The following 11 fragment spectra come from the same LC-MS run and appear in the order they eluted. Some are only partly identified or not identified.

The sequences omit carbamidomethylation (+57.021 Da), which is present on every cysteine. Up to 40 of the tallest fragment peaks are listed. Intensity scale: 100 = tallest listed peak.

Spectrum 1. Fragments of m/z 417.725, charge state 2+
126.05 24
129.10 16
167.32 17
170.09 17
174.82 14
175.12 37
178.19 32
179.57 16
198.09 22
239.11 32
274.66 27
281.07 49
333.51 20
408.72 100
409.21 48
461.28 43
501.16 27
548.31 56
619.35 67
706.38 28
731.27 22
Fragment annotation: y1 at 175.12 | y4 at 461.28 | y5 at 548.31 | y5++ at 274.66 | y6 at 619.35 | y7 at 706.38 | b2-H2O at 198.09 | precursor-H2O++ at 408.72 | precursor-NH3++ at 409.21
Call: QSASGTKR, fairly confident, 95%

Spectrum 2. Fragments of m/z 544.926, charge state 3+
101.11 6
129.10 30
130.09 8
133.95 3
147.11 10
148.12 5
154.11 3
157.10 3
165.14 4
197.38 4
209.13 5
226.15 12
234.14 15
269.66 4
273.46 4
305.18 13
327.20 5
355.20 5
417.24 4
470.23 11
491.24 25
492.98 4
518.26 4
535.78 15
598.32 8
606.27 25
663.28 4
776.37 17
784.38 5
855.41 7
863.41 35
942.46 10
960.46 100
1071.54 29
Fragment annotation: none made
Call: no reliable match

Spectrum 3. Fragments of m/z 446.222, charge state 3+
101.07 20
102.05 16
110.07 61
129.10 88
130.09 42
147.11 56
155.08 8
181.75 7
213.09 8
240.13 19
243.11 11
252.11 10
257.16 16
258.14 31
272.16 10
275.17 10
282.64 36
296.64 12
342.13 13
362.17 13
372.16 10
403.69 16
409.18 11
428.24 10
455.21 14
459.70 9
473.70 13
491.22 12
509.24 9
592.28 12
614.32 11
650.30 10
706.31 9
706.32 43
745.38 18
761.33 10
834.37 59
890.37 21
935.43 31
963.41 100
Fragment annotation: none made
Call: no peptide assigned

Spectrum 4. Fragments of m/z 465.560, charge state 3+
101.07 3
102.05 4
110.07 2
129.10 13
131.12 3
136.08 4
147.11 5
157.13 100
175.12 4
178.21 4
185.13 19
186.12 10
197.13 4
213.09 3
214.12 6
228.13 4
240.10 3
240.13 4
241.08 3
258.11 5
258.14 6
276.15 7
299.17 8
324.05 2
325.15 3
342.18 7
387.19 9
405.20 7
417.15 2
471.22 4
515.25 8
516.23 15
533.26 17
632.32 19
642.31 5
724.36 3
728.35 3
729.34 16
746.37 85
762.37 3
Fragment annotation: none made
Call: unknown
Some peaks fit a peptide that may have been co-isolated: AINVQEEK/2 at m/z 465.75, with y1 at 147.11 | b2 at 185.13 | y2 at 276.15 | b3 at 299.17 | y3 at 405.20 | y4 at 533.26 | y5 at 632.32 | y6 at 746.37

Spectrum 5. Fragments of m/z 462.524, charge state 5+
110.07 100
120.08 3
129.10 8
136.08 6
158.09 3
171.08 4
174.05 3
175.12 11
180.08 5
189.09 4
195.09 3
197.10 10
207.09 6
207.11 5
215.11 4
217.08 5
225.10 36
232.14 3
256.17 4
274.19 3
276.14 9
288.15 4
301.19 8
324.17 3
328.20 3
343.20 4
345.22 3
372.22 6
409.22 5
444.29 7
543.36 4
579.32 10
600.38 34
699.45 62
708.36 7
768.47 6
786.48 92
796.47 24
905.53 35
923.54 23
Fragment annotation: none made
Call: no confident match

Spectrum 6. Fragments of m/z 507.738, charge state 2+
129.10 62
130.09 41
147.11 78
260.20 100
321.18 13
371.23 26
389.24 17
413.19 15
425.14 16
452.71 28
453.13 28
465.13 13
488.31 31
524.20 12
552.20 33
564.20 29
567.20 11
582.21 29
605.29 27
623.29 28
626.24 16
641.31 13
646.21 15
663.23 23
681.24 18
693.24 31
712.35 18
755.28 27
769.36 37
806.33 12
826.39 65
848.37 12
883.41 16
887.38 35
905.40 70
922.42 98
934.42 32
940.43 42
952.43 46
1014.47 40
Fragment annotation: none made
Call: not identified

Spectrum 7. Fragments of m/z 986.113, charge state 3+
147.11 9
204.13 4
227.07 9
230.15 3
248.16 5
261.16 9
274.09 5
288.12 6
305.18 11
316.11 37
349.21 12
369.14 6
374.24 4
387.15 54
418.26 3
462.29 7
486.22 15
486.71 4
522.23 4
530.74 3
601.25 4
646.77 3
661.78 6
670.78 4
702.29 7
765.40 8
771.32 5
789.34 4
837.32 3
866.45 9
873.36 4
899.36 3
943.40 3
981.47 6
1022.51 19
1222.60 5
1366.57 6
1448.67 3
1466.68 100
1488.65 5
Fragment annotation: none made
Call: none found

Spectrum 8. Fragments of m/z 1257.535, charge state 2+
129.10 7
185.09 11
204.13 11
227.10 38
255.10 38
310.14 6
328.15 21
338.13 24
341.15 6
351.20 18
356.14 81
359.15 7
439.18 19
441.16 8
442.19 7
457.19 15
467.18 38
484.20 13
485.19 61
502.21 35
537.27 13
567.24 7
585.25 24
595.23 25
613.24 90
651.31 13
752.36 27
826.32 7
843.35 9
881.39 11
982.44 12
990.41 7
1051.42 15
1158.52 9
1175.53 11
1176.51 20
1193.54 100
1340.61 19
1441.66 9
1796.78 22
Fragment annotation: none made
Call: no peptide assigned

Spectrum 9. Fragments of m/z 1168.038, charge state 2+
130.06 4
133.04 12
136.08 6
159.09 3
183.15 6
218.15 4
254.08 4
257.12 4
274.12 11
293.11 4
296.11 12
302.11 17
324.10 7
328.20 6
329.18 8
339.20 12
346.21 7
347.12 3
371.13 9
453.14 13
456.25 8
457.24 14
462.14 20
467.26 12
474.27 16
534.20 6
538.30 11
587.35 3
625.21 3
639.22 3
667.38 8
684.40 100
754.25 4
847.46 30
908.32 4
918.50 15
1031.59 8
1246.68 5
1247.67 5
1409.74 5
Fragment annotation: none made
Call: unassigned

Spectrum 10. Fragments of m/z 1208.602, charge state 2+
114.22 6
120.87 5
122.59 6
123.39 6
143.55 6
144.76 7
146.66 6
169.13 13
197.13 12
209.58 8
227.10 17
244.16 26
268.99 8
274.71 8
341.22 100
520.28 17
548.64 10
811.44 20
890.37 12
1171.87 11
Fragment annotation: y2 at 244.16 | y3 at 341.22 | y7 at 811.44 | b2 at 197.13 | a2 at 169.13 | PE internal at 227.10 | PPLPD internal at 520.28
Call: VPPPLPDPSSICMVDPEMLPPK, tentative, 60%

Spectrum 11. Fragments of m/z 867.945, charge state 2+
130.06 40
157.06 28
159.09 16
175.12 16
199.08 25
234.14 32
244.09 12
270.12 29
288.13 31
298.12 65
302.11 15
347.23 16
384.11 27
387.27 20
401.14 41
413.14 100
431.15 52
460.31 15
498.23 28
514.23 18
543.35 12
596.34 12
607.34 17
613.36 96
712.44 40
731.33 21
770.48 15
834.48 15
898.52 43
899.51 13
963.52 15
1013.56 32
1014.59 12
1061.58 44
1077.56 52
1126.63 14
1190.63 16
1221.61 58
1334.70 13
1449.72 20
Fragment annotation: none made
Call: no confident match

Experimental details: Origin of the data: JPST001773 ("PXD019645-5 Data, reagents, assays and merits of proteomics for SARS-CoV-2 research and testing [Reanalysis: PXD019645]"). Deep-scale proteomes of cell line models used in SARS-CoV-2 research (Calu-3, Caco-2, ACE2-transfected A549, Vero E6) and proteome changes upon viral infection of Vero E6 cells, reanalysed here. Proteolysis was carried out with trypsin. MS instrument: Orbitrap Fusion Lumos.